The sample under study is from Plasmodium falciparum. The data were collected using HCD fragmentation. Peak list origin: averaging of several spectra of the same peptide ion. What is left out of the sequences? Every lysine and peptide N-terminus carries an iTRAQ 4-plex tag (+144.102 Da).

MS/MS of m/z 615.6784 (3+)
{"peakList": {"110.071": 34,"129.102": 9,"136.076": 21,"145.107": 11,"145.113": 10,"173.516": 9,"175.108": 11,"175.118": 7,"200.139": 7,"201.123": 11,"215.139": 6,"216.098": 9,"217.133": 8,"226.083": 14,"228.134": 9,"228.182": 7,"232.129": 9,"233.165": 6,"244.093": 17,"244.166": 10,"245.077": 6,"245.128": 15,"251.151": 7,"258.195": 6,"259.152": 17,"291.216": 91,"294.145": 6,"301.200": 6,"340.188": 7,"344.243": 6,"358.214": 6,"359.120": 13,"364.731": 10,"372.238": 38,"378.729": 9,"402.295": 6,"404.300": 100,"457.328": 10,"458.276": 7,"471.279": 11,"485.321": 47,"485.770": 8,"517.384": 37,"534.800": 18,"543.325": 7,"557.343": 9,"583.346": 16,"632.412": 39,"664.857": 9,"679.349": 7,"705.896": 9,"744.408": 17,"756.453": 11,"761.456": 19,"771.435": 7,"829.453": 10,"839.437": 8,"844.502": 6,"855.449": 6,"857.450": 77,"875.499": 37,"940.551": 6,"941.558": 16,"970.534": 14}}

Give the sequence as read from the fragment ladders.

The precursor, m/z 615.6784 with charge state 3+, has neutral mass 1844.013 Da.

y series, C-terminal end first, starting from the mass of water plus a proton (19.018):
y1 291.216: +272.198 = K(+144.10)
y2 404.300: +113.084 = L/I
y3 517.384: +113.084 = L/I
y4 632.412: +115.028 = D
y5 761.456: +129.044 = E
y6 875.499: +114.043 = N
The gap from the last y ion to the whole peptide (MH+) is 969.52, which corresponds to residues not identified by this step

b series | from N-terminus | start H+ (1.007):
b1 259.152: +258.145 = N with the terminal +144.10
b2 372.238: +113.086 = L/I
b3 485.321: +113.083 = L/I
b? 857.450: +372.129 = residues not identified by this step
b? 970.534: +113.084 = L/I

Partial sequence: NLL[372.129]LNEDLLK. L is written for L/I.

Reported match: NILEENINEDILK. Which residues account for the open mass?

EEN weighs 372.128, for the gap of 372.129.
Whole peptide: calculated 1844.013 Da, measured 1844.013.

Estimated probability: 0.99
Ion assignments: tag ion (145.107) | int NI-28 (200.139) | int EN-28 (216.098) | int EN-18 (226.083) | int NI (228.134) | int EN (244.093) | int ED (245.077) | b1 (259.152) | y1 (291.216) | a2 (344.243) | int NED (359.120) | b2 (372.238) | y2 (404.300) | a3 (457.328) | b3 (485.321) | y3 (517.384) | y4 (632.412) | y5 (761.456) | a6 (829.453) | b6-18 (839.437) | b6 (857.450) | y6 (875.499) | b7 (970.534)